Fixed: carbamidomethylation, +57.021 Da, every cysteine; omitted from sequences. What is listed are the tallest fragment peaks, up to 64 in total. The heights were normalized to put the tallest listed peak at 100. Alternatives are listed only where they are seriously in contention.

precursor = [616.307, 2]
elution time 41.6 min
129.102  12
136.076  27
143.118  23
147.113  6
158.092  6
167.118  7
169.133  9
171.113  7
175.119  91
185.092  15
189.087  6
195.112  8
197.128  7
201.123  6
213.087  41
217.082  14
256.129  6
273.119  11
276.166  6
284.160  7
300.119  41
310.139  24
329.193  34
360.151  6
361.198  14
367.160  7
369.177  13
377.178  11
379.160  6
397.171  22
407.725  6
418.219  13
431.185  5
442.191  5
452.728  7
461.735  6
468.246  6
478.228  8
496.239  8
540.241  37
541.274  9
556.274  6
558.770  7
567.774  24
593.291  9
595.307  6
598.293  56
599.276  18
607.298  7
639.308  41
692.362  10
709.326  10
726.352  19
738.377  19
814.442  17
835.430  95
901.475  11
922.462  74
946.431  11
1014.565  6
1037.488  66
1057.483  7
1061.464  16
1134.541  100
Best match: PPDSPVVYSDR 0.99
PTMs: none | Formula: C54H82N14O19 | Calculated mass: 1230.5881 Da | Intensity explained: 72% | Backbone bonds with an ion: 9 of 10 | Precursor neutral mass: 1230.599 Da | Stretches of unproven order: S9-D10
Peak annotations:
* 1134.541 = y10
* 835.430 = y7
* 175.119 = y1
* 922.462 = y8
* 1037.488 = y9
* 213.087 = internal PD
* 639.308 = y5
* 300.119 = internal PDS
* 540.241 = y4
* 136.076 = imm(Y)
* 310.139 = b3
* 567.774 = y10(2+)
* 397.171 = b4
* 738.377 = y6
* 185.092 = internal SP
* 369.177 = a4
* 418.219 = y7(2+)
* 377.178 = y3
* 273.119 = y2-NH3
* 692.362 = b7
* 593.291 = b6
* 169.133 = internal PV-CO
* 195.112 = b2
* 496.239 = internal PDSPV
* 197.128 = internal PV
* 452.728 = y8-H2O(2+)
* 558.770 = y10-H2O(2+)
* 1057.483 = b10
* 167.118 = a2
* 607.298 = parent-H2O(2+)
* 284.160 = internal SPV
* 158.092 = y1-NH3
* 379.160 = b4-H2O
* 360.151 = y3-NH3
* 461.735 = y8(2+)
* 595.307 = internal PDSPVV

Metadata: This sample is of Homo sapiens origin. Fragmentation method: HCD.